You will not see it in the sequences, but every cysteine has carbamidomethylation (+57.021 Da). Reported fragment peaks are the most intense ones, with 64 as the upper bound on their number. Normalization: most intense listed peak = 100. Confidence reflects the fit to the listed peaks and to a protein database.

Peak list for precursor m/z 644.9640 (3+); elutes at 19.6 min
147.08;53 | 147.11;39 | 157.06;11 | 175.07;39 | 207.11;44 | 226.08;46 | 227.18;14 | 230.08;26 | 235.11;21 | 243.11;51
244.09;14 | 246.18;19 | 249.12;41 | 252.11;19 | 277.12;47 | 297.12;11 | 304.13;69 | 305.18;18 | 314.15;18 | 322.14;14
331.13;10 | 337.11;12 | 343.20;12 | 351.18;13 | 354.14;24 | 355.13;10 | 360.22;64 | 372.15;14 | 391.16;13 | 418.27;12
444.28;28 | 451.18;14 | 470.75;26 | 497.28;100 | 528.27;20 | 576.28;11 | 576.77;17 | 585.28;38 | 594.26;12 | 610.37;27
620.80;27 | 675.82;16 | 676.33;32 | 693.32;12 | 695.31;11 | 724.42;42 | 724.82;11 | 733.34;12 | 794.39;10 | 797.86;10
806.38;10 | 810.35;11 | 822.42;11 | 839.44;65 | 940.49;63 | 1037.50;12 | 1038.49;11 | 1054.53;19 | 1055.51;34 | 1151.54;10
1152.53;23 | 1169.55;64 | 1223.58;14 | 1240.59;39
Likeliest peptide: SSFENQANN(deam)TDNIHNVK (probable); SSFENQAN(deam)NTDNIHNVK (outside chance)
Mods: deamidation on N9; Calculated monoisotopic mass: 1931.8609 Da; Matched intensity: 82%; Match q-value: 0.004; Precursor neutral mass: 1931.870 Da; Residues whose order the peaks leave open: N5-Q6, D11-N12
Interpreted peaks (best match): 147.08 -> a2; 147.11 -> y1; 157.06 -> b2-18; 175.07 -> b2; 207.11 -> internal SF-28; 226.08 -> internal EN-18; 230.08 -> internal NN(deam); 235.11 -> internal SF; 243.11 -> internal NQ; 244.09 -> internal EN; 246.18 -> y2; 249.12 -> internal FE-28; 252.11 -> internal HN; 277.12 -> internal FE; 304.13 -> b3-18; 314.15 -> internal NQA; 322.14 -> b3; 331.13 -> internal NN(deam)T; 343.20 -> y3-17; 351.18 -> internal HNV; 354.14 -> internal ENQ-18; 360.22 -> y3; 372.15 -> internal ENQ; 391.16 -> internal FEN; 451.18 -> b4; 470.75 -> y8^2; 497.28 -> y4; 576.28 -> y10-18^2; 576.77 -> y10-17^2; 585.28 -> y10^2; 610.37 -> y5; 620.80 -> y11^2; 675.82 -> y12-18^2; 733.34 -> y13-17^2; 797.86 -> y14-17^2; 806.38 -> y14^2; 822.42 -> y7-17; 839.44 -> y7; 940.49 -> y8; 1037.50 -> y9-18; 1038.49 -> y9-17; 1055.51 -> y9; 1151.54 -> y10-18; 1152.53 -> y10-17; 1169.55 -> y10; 1240.59 -> y11

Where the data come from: The protein sample was treated with trypsin for digestion. Measured on Q Exactive.